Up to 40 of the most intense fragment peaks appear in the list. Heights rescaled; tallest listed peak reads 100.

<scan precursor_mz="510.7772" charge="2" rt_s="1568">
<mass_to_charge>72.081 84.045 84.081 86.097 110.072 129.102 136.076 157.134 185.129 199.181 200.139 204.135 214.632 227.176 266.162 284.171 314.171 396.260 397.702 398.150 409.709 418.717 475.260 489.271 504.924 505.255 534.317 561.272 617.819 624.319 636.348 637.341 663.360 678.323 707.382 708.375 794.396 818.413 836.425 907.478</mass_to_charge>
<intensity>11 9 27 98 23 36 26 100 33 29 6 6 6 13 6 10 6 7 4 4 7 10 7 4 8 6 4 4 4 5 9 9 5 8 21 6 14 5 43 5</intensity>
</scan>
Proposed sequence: AIEAFREGK
Probability: 99%
Other contenders: none
Mods: none | Monoisotopic mass: 1019.5400 Da | Mass error: -0.1 ppm | Intensity explained: 65% | Cleavages seen: 5 of 8 | Taxon: Mus musculus | Observed mass: 1019.540 Da
Peak labels: y2 = 204.14, y5 = 636.35, y6 = 707.38, y7 = 836.43, y7++ = 418.72, y8++ = 475.26, b2 = 185.13, b3 = 314.17, y1-H2O = 129.10, y7-H2O = 818.41, y7-H2O++ = 409.71, a2 = 157.13, E-H2O immonium = 84.05, K-NH3 immonium = 84.08, L/I immonium = 86.10

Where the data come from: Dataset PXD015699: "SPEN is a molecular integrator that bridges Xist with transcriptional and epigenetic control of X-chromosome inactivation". The sample under study is from Mus musculus. Conditions of this sample: material: nuclear extract; extract: GFP-trap immunoprecipitate. Protease for the digest: trypsin. Tandem mass spectra were obtained on Q Exactive HF-X by means of HCD fragmentation.